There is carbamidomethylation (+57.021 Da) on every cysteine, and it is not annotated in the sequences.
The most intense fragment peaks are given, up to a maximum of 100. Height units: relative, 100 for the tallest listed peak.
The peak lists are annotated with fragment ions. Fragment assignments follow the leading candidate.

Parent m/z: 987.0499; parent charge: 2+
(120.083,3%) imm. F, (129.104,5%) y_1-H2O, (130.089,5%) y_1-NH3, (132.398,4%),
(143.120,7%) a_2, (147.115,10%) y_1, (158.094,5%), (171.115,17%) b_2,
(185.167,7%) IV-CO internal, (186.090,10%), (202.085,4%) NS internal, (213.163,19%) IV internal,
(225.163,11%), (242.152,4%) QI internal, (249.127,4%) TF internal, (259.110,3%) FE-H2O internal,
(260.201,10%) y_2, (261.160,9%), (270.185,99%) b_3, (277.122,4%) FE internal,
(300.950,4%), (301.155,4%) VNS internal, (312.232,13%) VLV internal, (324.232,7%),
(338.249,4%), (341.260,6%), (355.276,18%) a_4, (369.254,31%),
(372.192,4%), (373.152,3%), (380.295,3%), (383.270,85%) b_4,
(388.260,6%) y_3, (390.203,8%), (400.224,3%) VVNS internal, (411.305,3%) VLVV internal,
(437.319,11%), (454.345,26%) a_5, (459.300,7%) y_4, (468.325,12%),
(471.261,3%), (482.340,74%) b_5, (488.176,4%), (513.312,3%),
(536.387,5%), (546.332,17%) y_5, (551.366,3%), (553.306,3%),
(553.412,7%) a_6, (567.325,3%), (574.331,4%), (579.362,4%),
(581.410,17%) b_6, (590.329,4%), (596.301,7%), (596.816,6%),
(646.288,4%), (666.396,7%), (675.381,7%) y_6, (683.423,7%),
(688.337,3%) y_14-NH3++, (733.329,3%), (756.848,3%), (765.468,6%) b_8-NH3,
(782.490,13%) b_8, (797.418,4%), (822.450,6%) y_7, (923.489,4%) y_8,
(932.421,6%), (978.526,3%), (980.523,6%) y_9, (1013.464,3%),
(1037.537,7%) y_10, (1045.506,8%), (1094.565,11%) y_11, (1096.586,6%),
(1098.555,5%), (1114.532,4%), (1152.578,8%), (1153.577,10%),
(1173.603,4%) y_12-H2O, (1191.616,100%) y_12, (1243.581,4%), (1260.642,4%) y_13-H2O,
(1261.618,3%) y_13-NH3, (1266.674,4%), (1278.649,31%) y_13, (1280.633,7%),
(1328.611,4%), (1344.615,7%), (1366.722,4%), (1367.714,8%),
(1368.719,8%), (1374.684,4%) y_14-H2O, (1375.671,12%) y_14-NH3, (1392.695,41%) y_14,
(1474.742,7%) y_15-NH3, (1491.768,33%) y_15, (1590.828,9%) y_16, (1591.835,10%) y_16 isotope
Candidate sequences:
1. GIVLVVNSPGGGTFESAQIK: 99%
Mods: none; Monoisotopic mass: 1972.0629 Da; Precursor error: +11.3 ppm; Bond coverage: 18 of 19; Protein match: Signal peptide peptidase SppA (sppA, A0AAW9K6V7); Protein positions: 109-128; Precursor neutral mass: 1972.085 Da; Residues whose order the peaks leave open: G1-I2

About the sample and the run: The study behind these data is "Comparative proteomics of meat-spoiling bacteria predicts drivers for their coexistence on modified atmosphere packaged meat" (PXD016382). The protease used was trypsin. How were the spectra acquired? On Q Exactive HF-X, using HCD.